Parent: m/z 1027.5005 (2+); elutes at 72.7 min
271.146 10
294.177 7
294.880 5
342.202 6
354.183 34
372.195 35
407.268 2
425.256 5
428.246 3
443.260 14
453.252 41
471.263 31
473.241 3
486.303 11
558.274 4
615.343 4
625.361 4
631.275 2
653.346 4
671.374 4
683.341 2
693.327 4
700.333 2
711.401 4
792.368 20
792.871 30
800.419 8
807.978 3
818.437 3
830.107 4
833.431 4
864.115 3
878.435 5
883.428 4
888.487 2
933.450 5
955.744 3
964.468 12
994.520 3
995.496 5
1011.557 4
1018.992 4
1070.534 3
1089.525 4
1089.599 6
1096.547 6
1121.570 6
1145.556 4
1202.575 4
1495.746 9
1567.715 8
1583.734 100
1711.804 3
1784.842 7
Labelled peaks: b2 271.146; y2 294.177; b3-18 354.183; b3 372.195; y3 407.268; b4-18 453.252; b4 471.263; y13(2+) 700.333; y15(2+) 792.368; y15(2+) M+1 792.871; y7-18 833.431; y17-18(2+) 883.428; y9 995.496; parent-17(2+) 1018.992; y10 1096.547; y15 1583.734
Best match: [Delta:H(2)C(2)]-LMTVPSDSTTGSSGNWLFK (prob. 40%)
Neutral mass: 2052.986 Da

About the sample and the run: The specimen is from Arabidopsis thaliana. Experimental condition: extract: IgG bead affinity purification, in-gel tryptic digest. Proteins were digested with trypsin. Recorded on maXis.